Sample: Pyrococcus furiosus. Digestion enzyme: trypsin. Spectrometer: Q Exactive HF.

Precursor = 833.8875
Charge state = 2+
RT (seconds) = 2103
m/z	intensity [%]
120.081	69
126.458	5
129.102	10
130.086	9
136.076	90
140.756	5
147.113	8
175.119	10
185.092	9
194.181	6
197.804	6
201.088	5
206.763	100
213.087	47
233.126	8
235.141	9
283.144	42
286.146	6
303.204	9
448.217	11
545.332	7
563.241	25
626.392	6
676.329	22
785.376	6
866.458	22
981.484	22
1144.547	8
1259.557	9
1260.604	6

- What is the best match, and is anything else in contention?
  FYPDYDGYTIEGVK (confident, 99%)

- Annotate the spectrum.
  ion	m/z
F immonium	120.081
y1-H2O	129.102
y1-NH3	130.086
Y immonium	136.076
y1	147.113
internal PD-CO	185.092
internal PD	213.087
a2	283.144
y3	303.204
y5	545.332
y8	866.458
y9	981.484
y10	1144.547
y11	1259.557

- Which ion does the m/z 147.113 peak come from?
  The peak at m/z 147.113 is assigned to y1, which represents the last residue (K), charge 1+.

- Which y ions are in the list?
  y1, y3, y5, y8, y9, y10 and y11.

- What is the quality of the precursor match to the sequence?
  Calculation gives m/z 833.8854, hence an error of +2.5 ppm.

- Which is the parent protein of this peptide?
  S-layer protein (PFDSM3638_07005, A0A5C0XQN4), residues 245 to 258.